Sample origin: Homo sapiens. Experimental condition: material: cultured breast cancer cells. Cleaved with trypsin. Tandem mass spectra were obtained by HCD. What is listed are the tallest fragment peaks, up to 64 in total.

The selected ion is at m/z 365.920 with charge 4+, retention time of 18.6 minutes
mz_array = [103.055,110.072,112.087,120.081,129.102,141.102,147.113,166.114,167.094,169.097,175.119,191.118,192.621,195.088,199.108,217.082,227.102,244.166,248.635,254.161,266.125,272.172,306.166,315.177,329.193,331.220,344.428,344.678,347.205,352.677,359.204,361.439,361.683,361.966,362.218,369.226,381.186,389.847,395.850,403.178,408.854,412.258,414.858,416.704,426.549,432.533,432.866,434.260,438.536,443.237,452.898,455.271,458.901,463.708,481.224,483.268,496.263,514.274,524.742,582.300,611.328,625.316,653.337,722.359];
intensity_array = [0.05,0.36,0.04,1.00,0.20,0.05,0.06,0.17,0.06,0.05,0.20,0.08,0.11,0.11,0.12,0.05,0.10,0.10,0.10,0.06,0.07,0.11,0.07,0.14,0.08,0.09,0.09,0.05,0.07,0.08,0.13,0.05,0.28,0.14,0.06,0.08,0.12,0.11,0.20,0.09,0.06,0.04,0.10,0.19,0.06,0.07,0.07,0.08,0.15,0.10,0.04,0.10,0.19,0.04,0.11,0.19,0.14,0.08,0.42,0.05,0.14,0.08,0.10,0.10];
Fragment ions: 175.119 is y1 +R | 331.220 is y2 +R | 166.114 is y2 2+ | 352.677 is y7 2+ | 381.186 is y8 2+ +G | 416.704 is y9 2+ +A | 481.224 is y10 2+ +E | 524.742 is y11 2+ +S | 395.850 is y12 3+ +H | 414.858 is y13 3+ +G | 438.536 is y14 3+ +A | 191.118 is a2 | 167.094 is internal GH-CO | 195.088 is internal GH | 217.082 is internal SE | 266.125 is internal AGH | 110.072 is H immonium | 112.087 is R-NH3 immonium | 120.081 is F immonium
Best hit: FAGHSEAGGGSGDRR
Estimated confidence: almost certain, 99%
Mods: none
Elemental formula: C58H89N23O22
Share of listed intensity explained: 46%
Backbone bonds with an ion: 10 of 14
Protein match: Serine/threonine-protein kinase PAK 4 (PAK4, O96013)
Protein positions: 138-152
Protein's organism: Homo sapiens
Observed mass: 1459.651 Da